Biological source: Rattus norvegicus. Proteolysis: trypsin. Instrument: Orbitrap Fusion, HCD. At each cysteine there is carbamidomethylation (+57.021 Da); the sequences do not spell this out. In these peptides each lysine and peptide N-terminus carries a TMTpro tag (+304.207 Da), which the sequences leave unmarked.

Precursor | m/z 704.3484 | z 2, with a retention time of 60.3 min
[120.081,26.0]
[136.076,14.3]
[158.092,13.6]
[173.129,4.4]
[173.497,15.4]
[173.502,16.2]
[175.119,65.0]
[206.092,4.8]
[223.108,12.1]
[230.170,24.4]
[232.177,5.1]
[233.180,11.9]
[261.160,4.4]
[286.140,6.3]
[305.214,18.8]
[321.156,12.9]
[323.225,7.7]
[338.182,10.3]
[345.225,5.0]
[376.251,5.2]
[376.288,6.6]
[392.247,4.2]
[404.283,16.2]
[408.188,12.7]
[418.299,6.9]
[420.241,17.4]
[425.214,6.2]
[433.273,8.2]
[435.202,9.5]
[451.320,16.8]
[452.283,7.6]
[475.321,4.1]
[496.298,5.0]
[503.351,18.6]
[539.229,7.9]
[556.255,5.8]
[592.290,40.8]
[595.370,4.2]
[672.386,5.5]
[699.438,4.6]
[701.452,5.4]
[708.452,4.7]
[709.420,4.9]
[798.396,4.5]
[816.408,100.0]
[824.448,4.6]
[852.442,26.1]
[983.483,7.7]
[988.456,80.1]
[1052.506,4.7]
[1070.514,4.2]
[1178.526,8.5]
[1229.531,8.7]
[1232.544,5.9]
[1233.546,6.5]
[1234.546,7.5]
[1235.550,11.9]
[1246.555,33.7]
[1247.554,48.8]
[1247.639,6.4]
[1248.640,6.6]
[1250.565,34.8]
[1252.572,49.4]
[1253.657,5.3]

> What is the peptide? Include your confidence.
DGDLFMSYR (0.99)

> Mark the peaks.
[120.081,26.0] imm. F
[136.076,14.3] imm. Y
[158.092,13.6] y1-NH3
[173.129,4.4] ?
[173.497,15.4] ?
[173.502,16.2] ?
[175.119,65.0] y1
[206.092,4.8] ?
[223.108,12.1] ?
[230.170,24.4] ?
[232.177,5.1] ?
[233.180,11.9] ?
[261.160,4.4] int LF
[286.140,6.3] int GDL
[305.214,18.8] cleaved tag
[321.156,12.9] y2-NH3
[323.225,7.7] ?
[338.182,10.3] y2
[345.225,5.0] ?
[376.251,5.2] ?
[376.288,6.6] ?
[392.247,4.2] a1
[404.283,16.2] ?
[408.188,12.7] y3-NH3
[418.299,6.9] ?
[420.241,17.4] b1
[425.214,6.2] y3
[433.273,8.2] ?
[435.202,9.5] ?
[451.320,16.8] ?
[452.283,7.6] ?
[475.321,4.1] ?
[496.298,5.0] ?
[503.351,18.6] ?
[539.229,7.9] y4-NH3
[556.255,5.8] y4
[592.290,40.8] b3
[595.370,4.2] ?
[672.386,5.5] ?
[699.438,4.6] ?
[701.452,5.4] ?
[708.452,4.7] ?
[709.420,4.9] ?
[798.396,4.5] y6-H2O
[816.408,100.0] y6
[824.448,4.6] a5
[852.442,26.1] b5
[983.483,7.7] b6
[988.456,80.1] y8
[1052.506,4.7] b7-H2O
[1070.514,4.2] b7
[1178.526,8.5] ?
[1229.531,8.7] ?
[1232.544,5.9] ?
[1233.546,6.5] ?
[1234.546,7.5] ?
[1235.550,11.9] ?
[1246.555,33.7] ?
[1247.554,48.8] ?
[1247.639,6.4] ?
[1248.640,6.6] ?
[1250.565,34.8] ?
[1252.572,49.4] ?
[1253.657,5.3] ?

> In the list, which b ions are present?
b1, b3, b5, b6 and b7.